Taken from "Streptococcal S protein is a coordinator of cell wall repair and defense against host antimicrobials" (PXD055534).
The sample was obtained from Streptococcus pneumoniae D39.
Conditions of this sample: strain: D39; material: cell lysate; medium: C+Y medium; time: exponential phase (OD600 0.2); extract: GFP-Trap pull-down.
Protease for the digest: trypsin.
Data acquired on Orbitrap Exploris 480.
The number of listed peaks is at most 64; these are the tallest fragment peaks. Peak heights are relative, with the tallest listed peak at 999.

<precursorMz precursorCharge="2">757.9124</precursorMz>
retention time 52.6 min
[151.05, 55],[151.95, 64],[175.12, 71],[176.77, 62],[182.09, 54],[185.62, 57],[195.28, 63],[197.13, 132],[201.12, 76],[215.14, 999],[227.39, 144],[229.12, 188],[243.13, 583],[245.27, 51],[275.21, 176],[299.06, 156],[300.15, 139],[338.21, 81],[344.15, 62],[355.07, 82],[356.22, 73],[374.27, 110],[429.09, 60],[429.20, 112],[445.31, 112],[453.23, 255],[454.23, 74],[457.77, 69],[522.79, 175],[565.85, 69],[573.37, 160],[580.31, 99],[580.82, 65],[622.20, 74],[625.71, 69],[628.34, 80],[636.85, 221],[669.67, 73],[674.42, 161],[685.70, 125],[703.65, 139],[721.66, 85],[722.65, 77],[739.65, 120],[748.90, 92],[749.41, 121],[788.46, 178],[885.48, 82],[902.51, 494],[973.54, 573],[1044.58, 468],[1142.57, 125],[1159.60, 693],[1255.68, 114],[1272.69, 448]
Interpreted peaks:
275.21 → y2 +KK
374.27 → y3 +V
445.31 → y4 +A
573.37 → y6 +GA
674.42 → y7 +T
788.46 → y8 +N
902.51 → y9 +N
973.54 → y10 +A
1044.58 → y11 +A
522.79 → y11++
1159.60 → y12 +D
580.31 → y12++
1272.69 → y13 +L
636.85 → y13++
243.13 → b2 +EI
356.22 → b3 +L
885.48 → y9-NH3
1142.57 → y12-NH3
1255.68 → y13-NH3
628.34 → y13-NH3++
338.21 → b3-H2O
453.23 → b4-H2O
215.14 → a2
748.90 → precursor-H2O++
749.41 → precursor-NH3++
201.12 → int(LD-CO)
229.12 → int(LD)
300.15 → int(LDA)
Interpretation: EILDAANNTGAAVKK 99%
Chemical formula: C64H111N19O23
Intensity explained: 76%
Organism: Streptococcus pneumoniae
Order not shown by the fragments: E1-I2, G10-A11